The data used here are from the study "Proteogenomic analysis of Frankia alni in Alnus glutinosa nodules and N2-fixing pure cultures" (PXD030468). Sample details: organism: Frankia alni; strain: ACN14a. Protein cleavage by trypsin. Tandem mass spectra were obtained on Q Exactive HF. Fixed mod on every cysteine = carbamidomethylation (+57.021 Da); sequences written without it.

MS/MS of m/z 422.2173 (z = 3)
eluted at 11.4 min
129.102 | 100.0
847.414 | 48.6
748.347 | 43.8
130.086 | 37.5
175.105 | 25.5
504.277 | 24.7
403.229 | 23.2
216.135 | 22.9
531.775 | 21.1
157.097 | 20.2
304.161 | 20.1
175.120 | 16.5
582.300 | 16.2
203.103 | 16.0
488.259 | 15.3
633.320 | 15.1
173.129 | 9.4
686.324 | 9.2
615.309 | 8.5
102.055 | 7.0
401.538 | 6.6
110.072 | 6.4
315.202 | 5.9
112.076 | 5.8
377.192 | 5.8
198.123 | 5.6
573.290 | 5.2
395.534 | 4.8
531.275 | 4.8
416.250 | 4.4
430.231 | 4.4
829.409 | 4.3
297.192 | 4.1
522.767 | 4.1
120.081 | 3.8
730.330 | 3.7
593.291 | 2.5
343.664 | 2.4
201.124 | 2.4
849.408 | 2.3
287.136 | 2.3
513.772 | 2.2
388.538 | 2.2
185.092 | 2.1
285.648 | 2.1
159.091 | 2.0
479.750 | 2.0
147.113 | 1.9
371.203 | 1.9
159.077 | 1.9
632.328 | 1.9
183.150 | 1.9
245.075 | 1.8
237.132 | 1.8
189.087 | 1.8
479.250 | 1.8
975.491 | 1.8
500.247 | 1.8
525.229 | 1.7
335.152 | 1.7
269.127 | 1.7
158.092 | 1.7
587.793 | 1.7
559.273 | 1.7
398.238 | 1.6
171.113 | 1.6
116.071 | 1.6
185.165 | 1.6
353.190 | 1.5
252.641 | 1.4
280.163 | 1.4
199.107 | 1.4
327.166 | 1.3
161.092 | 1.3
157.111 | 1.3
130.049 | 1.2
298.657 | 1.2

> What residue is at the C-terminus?
R, arginine.

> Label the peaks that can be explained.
{"175.120": "y1", "304.161": "y2", "403.229": "y3", "504.277": "y4", "252.641": "y4++", "633.320": "y5", "748.347": "y6", "847.414": "y7", "488.259": "y8++", "531.775": "y9++", "582.300": "y10++", "388.538": "y10+++", "203.103": "b2", "632.328": "b6", "158.092": "y1-NH3", "287.136": "y2-NH3", "730.330": "y6-H2O", "829.409": "y7-H2O", "479.250": "y8-H2O++", "479.750": "y8-NH3++", "522.767": "y9-H2O++", "573.290": "y10-H2O++", "185.092": "b2-H2O", "161.092": "int. TS-CO", "173.129": "int. TV-CO", "189.087": "int. TS", "198.123": "int. SK-H2O", "201.124": "int. TV", "216.135": "int. SK", "245.075": "int. DE", "297.192": "int. SKV-H2O", "315.202": "int. SKV", "416.250": "int. TSKV", "430.231": "int. SKVD", "102.055": "E immonium"}

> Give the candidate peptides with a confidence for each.
TTSKVDETVER
Probability correct: 0.90
Could also be: none